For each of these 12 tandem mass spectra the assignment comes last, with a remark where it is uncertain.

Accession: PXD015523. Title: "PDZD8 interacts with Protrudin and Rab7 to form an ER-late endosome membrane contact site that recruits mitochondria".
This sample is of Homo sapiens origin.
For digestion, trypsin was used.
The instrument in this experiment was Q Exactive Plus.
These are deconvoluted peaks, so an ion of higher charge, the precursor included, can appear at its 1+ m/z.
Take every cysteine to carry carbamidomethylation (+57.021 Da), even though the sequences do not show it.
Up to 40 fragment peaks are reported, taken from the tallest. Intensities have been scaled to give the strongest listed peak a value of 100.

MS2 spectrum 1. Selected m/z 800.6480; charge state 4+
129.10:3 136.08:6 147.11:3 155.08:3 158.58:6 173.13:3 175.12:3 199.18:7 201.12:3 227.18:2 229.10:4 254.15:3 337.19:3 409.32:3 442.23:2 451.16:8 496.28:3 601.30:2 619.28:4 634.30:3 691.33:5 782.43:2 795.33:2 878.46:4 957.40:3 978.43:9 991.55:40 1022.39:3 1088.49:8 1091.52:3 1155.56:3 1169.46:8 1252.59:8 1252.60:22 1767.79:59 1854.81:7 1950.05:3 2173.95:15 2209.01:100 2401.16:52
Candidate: TPPRDLPTIPGVTSPSSDEPPMEASQSHLR
Match confidence: 90%
Other contenders: none in contention
Mods: none
Explained intensity: 62%
Backbone bonds with an ion: 8 of 29
Organism: Homo sapiens
Neutral mass: 3198.563 Da
Residues whose order the peaks leave open: T1-I9, P10-V12, P15-D18, P21-L29
Peaks accounted for: 155.08 [int PG], 173.13 [int VT-CO], 175.12 [y(1)], 201.12 [int VT], 229.10 [int PM], 254.15 [int PGV], 442.23 [int PGVTS], 496.28 [b(9)++], 691.33 [y(12)++], 978.43 [y(18)++], 991.55 [b(9)], 1155.56 [y(10)], 1252.60 [y(11)], 1767.79 [y(16)], 1854.81 [y(17)], 2209.01 [y(21)]

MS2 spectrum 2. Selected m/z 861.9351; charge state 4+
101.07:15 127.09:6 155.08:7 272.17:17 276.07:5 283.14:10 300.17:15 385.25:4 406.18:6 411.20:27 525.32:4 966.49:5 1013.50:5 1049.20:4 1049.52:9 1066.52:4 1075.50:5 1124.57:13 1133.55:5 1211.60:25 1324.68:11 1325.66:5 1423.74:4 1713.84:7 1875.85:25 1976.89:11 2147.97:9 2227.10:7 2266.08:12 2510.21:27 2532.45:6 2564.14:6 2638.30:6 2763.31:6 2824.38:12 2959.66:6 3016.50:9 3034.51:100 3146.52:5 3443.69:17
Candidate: GPQQPIWKPFPNQDSDSVVLSGTDSELHIPR
Match confidence: 90%
Other contenders: none in contention
Mods: none
Explained intensity: 66%
Backbone bonds with an ion: 14 of 30
Organism: Homo sapiens
Neutral mass: 3443.711 Da
Residues whose order the peaks leave open: G1-P2, P5-I6, P9-F10, P11-V18, G22-T23, D24-H28, P30-R31
Peaks accounted for: 101.07 [immonium Q], 127.09 [a(2)], 155.08 [b(2)], 272.17 [y(2)], 283.14 [b(3)], 385.25 [y(3)], 411.20 [b(4)], 525.32 [int PIWK], 966.49 [y(8)], 1124.57 [y(10)], 1133.55 [y(21)++], 1211.60 [y(11)], 1324.68 [y(12)], 1423.74 [y(13)], 2266.08 [y(21)], 2510.21 [y(23)], 2638.30 [y(24)], 2824.38 [y(25)], 3016.50 [y(27)-H2O], 3034.51 [y(27)]

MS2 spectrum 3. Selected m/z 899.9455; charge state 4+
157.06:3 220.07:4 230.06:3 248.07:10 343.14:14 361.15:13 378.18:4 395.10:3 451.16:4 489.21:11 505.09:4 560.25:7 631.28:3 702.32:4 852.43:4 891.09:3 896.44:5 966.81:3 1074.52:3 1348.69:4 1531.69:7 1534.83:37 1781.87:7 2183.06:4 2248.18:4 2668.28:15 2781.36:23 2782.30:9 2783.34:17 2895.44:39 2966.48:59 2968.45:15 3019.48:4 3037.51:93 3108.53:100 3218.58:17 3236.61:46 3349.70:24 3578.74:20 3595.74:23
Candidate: CSLQAAAILDANDAHQTETSSSQVKDNKPLVER
Match confidence: 90%
Other contenders: none in contention
Mods: only the fixed ones
Explained intensity: 67%
Backbone bonds with an ion: 6 of 32
Organism: Homo sapiens
Neutral mass: 3595.753 Da
Residues whose order the peaks leave open: C1-S2, I8-R33
Peaks accounted for: 220.07 [a(2)], 230.06 [b(2)-H2O], 248.07 [b(2)], 343.14 [b(3)-H2O], 361.15 [b(3)], 489.21 [b(4)], 560.25 [b(5)], 631.28 [b(6)], 702.32 [b(7)], 2895.44 [y(26)], 2966.48 [y(27)], 3019.48 [y(28)-H2O], 3037.51 [y(28)], 3108.53 [y(29)], 3218.58 [y(30)-H2O], 3236.61 [y(30)], 3349.70 [y(31)]

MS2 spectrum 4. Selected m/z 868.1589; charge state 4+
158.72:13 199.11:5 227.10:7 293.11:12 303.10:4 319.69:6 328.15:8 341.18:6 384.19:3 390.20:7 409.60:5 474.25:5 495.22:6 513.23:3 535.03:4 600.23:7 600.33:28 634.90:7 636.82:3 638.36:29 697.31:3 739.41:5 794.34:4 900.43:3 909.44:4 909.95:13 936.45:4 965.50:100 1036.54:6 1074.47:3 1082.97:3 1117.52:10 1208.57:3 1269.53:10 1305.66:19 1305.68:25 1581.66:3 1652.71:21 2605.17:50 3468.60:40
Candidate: EYLYGGGRDEEPSGAAPEGGATPTAAPETPAPPTR
Match confidence: 90%
Other contenders: none in contention
Mods: none
Explained intensity: 54%
Backbone bonds with an ion: 9 of 34
Organism: Homo sapiens
Neutral mass: 3468.606 Da
Residues whose order the peaks leave open: E1-Y2, L3-E11, P12-A15, P17-T22, P23-A25, P27-E28, P30-R35
Peaks accounted for: 199.11 [int TP], 227.10 [int EP], 293.11 [b(2)], 319.69 [y(6)++], 328.15 [int PET], 341.18 [int PTAA], 384.19 [int PSGAA], 474.25 [y(9)-H2O++], 513.23 [int PEGGAT], 638.36 [y(6)], 739.41 [y(7)], 909.44 [y(19)++], 936.45 [y(20)-NH3++], 965.50 [y(9)], 1036.54 [y(10)], 1074.47 [b(22)-NH3++], 1082.97 [b(22)++], 1269.53 [b(11)], 1305.68 [y(13)], 1581.66 [b(15)], 1652.71 [b(16)]

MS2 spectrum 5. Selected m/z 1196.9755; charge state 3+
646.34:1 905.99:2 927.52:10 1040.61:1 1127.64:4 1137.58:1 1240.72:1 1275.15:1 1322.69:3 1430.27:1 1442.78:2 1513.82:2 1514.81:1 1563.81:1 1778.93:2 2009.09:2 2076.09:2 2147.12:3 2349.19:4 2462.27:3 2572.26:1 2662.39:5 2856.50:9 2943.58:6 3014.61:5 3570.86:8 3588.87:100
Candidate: SSSSLLASPGHISVKEPTPSIASDISLPIATQELR
Match confidence: 90%
Other contenders: none in contention
Mods: none
Explained intensity: 38%
Backbone bonds with an ion: 13 of 34
Organism: Homo sapiens
Neutral mass: 3587.905 Da
Residues whose order the peaks leave open: S1-L6, P9-I12, S13-E16, P17-T18, P19-I21, S23-D24, P28-A30, T31-R35
Peaks accounted for: 646.34 [b(7)], 905.99 [y(17)++], 927.52 [y(8)], 1040.61 [y(9)], 1127.64 [y(10)], 1137.58 [b(12)], 1240.72 [y(11)], 1275.15 [b(26)++], 1322.69 [b(27)-H2O++], 1442.78 [y(13)], 1513.82 [y(14)], 1563.81 [b(16)-NH3], 1778.93 [b(18)], 2009.09 [y(19)], 2076.09 [b(21)], 2147.12 [b(22)], 2349.19 [b(24)], 2462.27 [b(25)], 2662.39 [b(27)], 2856.50 [y(27)], 2943.58 [b(30)], 3014.61 [y(29)]

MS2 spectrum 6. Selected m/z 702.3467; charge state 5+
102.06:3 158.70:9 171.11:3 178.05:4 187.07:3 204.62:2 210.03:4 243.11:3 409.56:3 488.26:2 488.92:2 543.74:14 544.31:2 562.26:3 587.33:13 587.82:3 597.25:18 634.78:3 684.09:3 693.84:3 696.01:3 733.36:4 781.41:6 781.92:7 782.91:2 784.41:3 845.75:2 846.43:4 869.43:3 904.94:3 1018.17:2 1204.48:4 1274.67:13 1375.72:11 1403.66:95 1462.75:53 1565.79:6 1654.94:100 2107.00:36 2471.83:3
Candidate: LGEASDSELADADKASVASEVSTTSSTSKPPTGRR
Match confidence: 60%
Other contenders: none in contention
Neutral mass: 3506.697 Da
Peaks accounted for: 102.06 [immonium E], 171.11 [b(2)], 488.26 [y(14)+++], 587.33 [y(11)++], 781.41 [y(15)++], 845.75 [y(25)+++], 869.43 [y(26)+++], 1274.67 [y(12)], 1375.72 [y(13)], 1462.75 [y(14)]

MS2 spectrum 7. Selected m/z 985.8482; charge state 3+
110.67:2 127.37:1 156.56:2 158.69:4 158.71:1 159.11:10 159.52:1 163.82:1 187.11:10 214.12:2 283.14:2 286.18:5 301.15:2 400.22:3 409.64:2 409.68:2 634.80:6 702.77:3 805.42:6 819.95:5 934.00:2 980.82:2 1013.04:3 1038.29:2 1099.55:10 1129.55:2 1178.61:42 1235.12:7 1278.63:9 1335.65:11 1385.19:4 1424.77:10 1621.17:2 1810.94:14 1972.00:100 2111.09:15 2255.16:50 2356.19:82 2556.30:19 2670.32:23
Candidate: SVVNSITGSSNVGDTLPTGQLSNIPWRR
Match confidence: 90%
Other contenders: none in contention
Mods: none
Explained intensity: 66%
Backbone bonds with an ion: 11 of 27
Organism: Homo sapiens
Neutral mass: 2954.523 Da
Residues whose order the peaks leave open: S1-V2, S10-V12, G13-D14, T15-L16, P17-R28
Peaks accounted for: 159.11 [a(2)], 187.11 [b(2)], 214.12 [int VN], 283.14 [int VNS-H2O], 286.18 [b(3)], 301.15 [int VNS], 400.22 [b(4)], 819.95 [y(14)++], 1099.55 [y(20)++], 1178.61 [y(22)++], 1235.12 [y(23)++], 1385.19 [y(26)++], 1424.77 [y(12)], 1810.94 [y(16)], 2111.09 [y(19)], 2255.16 [y(21)], 2356.19 [y(22)], 2556.30 [y(24)], 2670.32 [y(25)]

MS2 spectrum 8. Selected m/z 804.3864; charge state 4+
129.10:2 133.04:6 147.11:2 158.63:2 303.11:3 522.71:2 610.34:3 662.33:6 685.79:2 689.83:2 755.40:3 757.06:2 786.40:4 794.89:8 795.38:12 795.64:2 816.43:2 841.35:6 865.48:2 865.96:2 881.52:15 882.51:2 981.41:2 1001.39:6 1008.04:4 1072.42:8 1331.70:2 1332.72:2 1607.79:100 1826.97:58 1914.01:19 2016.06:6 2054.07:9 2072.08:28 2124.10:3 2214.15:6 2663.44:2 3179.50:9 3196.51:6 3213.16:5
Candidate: EMEHNTVCAAGTSPVGEIGEEKILPTSETK
Match confidence: 90%
Other contenders: none in contention
Mods: only the fixed ones
Explained intensity: 45%
Backbone bonds with an ion: 10 of 29
Organism: Homo sapiens
Neutral mass: 3213.516 Da
Residues whose order the peaks leave open: E1-V7, P14-I18, G19-L24, P25-T29
Peaks accounted for: 129.10 [y(1)-H2O], 133.04 [immonium C(cam)], 147.11 [y(1)], 303.11 [int CAA], 662.33 [y(6)], 841.35 [b(7)], 1001.39 [b(8)], 1008.04 [y(19)++], 1072.42 [b(9)], 1331.70 [y(12)], 1826.97 [y(17)], 1914.01 [y(18)], 2054.07 [y(20)-H2O], 2072.08 [y(20)], 2214.15 [y(22)]

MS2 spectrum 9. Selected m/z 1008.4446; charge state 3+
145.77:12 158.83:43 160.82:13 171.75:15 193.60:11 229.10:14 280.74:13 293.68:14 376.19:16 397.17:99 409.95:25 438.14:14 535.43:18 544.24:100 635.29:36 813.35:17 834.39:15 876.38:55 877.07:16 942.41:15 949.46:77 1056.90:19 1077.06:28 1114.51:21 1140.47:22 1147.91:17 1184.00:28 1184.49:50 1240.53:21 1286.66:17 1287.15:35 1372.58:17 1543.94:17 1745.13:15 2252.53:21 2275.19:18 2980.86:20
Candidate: (pyro)-QAVDFLSNEGHIYSTVDDDHFKSTDAE
Match confidence: 60%
Other contenders: none in contention
Neutral mass: 3022.312 Da
Peaks accounted for: 376.19 [int DFL], 397.17 [b(4)], 544.24 [b(5)], 1140.47 [y(20)++], 1184.00 [y(21)++], 1240.53 [y(22)++]

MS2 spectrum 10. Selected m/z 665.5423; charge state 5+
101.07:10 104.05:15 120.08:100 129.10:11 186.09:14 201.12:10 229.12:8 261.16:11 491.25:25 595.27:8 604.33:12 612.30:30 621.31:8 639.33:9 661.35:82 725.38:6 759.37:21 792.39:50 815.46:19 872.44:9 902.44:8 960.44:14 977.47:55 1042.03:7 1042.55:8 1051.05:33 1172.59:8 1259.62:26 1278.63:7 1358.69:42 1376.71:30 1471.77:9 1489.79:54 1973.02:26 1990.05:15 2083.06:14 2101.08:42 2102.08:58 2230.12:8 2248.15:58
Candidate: EKEPHLVEEVSVLPKEEQFVGQMGLTENK
Match confidence: 90%
Other contenders: none in contention
Mods: none
Explained intensity: 90%
Backbone bonds with an ion: 11 of 28
Organism: Homo sapiens
Neutral mass: 3322.675 Da
Residues whose order the peaks leave open: E1-V12, P14-E17, G21-Q22, T26-E27, N28-K29
Peaks accounted for: 101.07 [immonium Q], 104.05 [immonium M], 120.08 [immonium F], 129.10 [y(1)-H2O], 186.09 [int GQ], 201.12 [int VE-CO], 229.12 [int VE], 261.16 [y(2)], 491.25 [y(4)], 604.33 [y(5)], 612.30 [int PKEEQ], 661.35 [y(6)], 759.37 [int PKEEQF], 792.39 [y(7)], 902.44 [y(8)-H2O], 960.44 [y(9)-NH3], 977.47 [y(9)], 1042.03 [b(18)-H2O++], 1051.05 [b(18)++], 1172.59 [b(10)-H2O], 1259.62 [b(11)-H2O], 1358.69 [b(12)-H2O], 1376.71 [b(12)], 1471.77 [b(13)-H2O], 1489.79 [b(13)], 1973.02 [b(17)], 2083.06 [b(18)-H2O], 2101.08 [b(18)], 2102.08 [b(18) isotope], 2248.15 [b(19)]

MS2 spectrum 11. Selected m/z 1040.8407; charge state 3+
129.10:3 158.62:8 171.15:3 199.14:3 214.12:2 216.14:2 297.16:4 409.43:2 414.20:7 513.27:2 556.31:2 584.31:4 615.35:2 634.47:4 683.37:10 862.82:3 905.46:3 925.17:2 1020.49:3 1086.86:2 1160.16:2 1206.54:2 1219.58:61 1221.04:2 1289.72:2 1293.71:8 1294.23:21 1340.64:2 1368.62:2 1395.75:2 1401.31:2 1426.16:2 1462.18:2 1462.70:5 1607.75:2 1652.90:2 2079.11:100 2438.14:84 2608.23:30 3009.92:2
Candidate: VVADGAGLPGEDWVFVSSKDADLTDTAQTR
Match confidence: 60%
Other contenders: none in contention
Neutral mass: 3119.500 Da
Peaks accounted for: 171.15 [a(2)], 199.14 [b(2)], 513.27 [b(6)], 683.37 [b(8)], 905.46 [y(8)], 1020.49 [y(9)], 1206.54 [y(11)], 1219.58 [y(22)++], 1426.16 [y(27)++], 2438.14 [y(22)], 2608.23 [y(24)]

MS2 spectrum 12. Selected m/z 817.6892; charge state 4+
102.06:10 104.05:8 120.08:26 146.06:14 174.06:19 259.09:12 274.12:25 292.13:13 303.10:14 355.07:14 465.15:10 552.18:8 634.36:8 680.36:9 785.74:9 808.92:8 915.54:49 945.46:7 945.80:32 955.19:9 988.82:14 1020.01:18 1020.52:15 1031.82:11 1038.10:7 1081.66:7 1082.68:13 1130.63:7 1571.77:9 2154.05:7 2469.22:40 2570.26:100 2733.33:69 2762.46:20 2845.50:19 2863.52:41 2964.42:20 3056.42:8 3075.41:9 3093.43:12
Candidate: GSFITSEEQDVSPRPAPLLLNTPAIPSFKR
Match confidence: 60%
Other contenders: none in contention
Neutral mass: 3266.728 Da
Peaks accounted for: 102.06 [immonium E], 120.08 [immonium F], 274.12 [b(3)-H2O], 292.13 [b(3)], 634.36 [y(5)], 915.54 [y(8)], 955.19 [y(26)+++], 1038.10 [y(19)++], 1130.63 [y(10)], 2762.46 [y(25)], 2845.50 [y(26)-H2O], 2863.52 [y(26)]